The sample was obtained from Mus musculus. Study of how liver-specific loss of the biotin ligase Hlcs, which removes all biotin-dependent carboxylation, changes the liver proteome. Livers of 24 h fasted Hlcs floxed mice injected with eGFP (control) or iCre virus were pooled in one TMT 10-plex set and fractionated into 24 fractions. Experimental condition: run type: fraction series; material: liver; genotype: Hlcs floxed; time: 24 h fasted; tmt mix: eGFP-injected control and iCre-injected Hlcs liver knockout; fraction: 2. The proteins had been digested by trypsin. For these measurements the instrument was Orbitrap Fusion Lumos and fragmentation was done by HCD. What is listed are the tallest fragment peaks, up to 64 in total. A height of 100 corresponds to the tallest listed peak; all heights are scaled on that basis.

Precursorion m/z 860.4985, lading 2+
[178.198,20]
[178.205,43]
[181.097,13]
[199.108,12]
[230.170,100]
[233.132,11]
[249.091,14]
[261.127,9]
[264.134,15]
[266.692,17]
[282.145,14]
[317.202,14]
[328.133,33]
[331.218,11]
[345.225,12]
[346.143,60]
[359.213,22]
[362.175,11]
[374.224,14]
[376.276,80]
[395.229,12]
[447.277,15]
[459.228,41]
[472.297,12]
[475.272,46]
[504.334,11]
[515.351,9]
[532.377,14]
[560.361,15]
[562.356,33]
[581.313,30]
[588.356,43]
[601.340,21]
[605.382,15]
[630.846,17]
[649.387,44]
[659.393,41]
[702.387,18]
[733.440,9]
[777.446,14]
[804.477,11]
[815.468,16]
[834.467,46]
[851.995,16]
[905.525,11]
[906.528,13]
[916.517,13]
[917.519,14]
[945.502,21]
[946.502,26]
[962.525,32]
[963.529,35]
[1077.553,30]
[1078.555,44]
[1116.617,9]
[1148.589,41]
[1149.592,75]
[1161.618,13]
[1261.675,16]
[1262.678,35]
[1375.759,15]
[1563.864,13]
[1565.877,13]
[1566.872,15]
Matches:
1. (+229.16)-ELETLTAQTQK(+229.16) 0.99
Monoisotopic mass: 1718.9820 Da
Explained intensity: 27%
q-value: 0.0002
Neutral mass: 1718.982 Da
Order not fixed by the main ion series: none
Fragment matches: 230.17 -> tag ion | 376.28 -> y(1)+ | 588.36 -> y(3)-NH3+ | 359.21 -> b(1)+ | 601.34 -> b(3)+ | 702.39 -> b(4)+ | 815.47 -> b(5)+ | 605.38 -> y(3)+ | 917.52 -> b(6)+ 13C | 916.52 -> b(6)+ | 906.53 -> y(6)+ 13C | 472.30 -> b(2)+ | 905.53 -> y(6)+ | 804.48 -> y(5)+ | 331.22 -> a(1)+ | 504.33 -> y(2)+ | 733.44 -> y(4)+